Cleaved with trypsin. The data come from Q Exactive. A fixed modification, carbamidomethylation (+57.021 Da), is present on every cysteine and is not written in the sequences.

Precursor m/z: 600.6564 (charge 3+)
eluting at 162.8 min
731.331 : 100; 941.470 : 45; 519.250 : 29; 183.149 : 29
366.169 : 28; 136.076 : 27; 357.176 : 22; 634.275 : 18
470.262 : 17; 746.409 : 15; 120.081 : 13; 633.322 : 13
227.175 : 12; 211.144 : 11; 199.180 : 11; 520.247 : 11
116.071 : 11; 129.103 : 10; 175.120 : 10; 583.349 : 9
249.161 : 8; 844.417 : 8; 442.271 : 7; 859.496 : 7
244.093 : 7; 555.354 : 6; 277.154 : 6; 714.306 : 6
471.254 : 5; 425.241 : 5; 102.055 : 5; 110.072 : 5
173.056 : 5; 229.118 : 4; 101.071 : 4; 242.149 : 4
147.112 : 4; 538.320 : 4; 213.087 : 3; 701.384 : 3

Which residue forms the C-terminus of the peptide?
Arginine [R].

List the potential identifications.
LDQLIYIPLPDEQSR
Confidence: 99%

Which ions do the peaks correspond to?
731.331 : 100 y6; 941.470 : 45 y8; 519.250 : 29 y4; 183.149 : 29 internal-IP-CO
366.169 : 28 y6 2+; 136.076 : 27 immonium Y; 357.176 : 22 b3; 634.275 : 18 y5
470.262 : 17 b4; 746.409 : 15 b6; 120.081 : 13 unassigned; 633.322 : 13 unassigned
227.175 : 12 internal-LI; 211.144 : 11 internal-IP; 199.180 : 11 internal-LI-CO; 520.247 : 11 unassigned
116.071 : 11 unassigned; 129.103 : 10 unassigned; 175.120 : 10 y1; 583.349 : 9 b5
249.161 : 8 internal-IY-CO; 844.417 : 8 y7; 442.271 : 7 unassigned; 859.496 : 7 b7
244.093 : 7 internal-DQ; 555.354 : 6 a5; 277.154 : 6 internal-IY; 714.306 : 6 y6-NH3
471.254 : 5 unassigned; 425.241 : 5 unassigned; 102.055 : 5 immonium E; 110.072 : 5 unassigned
173.056 : 5 unassigned; 229.118 : 4 b2; 101.071 : 4 immonium Q; 242.149 : 4 internal-QL
147.112 : 4 unassigned; 538.320 : 4 unassigned; 213.087 : 3 internal-PD; 701.384 : 3 unassigned

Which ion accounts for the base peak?
m/z 731.331 is identified as y6, representing the last 6 residues (PDEQSR), charge 1+.

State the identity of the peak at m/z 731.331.
m/z 731.331, ion y6, the last 6 residues (PDEQSR), charge 1+.